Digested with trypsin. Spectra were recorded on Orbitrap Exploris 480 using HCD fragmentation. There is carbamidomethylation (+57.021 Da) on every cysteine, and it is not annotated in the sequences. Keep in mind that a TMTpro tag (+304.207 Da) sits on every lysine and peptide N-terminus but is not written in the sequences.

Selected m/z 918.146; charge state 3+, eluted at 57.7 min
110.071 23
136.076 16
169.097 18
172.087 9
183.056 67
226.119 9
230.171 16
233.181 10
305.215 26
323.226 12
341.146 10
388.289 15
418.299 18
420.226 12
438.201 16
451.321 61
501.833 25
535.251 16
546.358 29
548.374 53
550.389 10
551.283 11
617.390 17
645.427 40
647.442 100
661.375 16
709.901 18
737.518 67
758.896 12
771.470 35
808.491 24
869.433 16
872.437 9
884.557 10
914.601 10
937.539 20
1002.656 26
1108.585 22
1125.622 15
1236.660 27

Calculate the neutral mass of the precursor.
2751.416 Da, which is the difference m/z − 1.00728 multiplied by 3.

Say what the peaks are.
136.076 immonium Y, 226.119 internal QP, 305.215 whole tag, 341.146 internal PQD, 418.299 b1, 420.226 internal QPPP, 438.201 internal PPQD, 451.321 y1, 535.251 internal PPPQD, 546.358 b2, 548.374 y2, 551.283 internal PPQDL, 617.390 y3-98, 645.427 b3, 661.375 y10-98^2, 709.901 y11-98^2, 758.896 y11^2, 771.470 y5-98, 808.491 b4, 884.557 y6-98, 937.539 b5, 1236.660 b9

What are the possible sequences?
- LQVYEGGGQPPPQDLPGS(+79.97)PK (99%)

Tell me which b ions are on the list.
b1, b2, b3, b4, b5 and b9.

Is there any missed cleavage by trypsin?
No site was missed.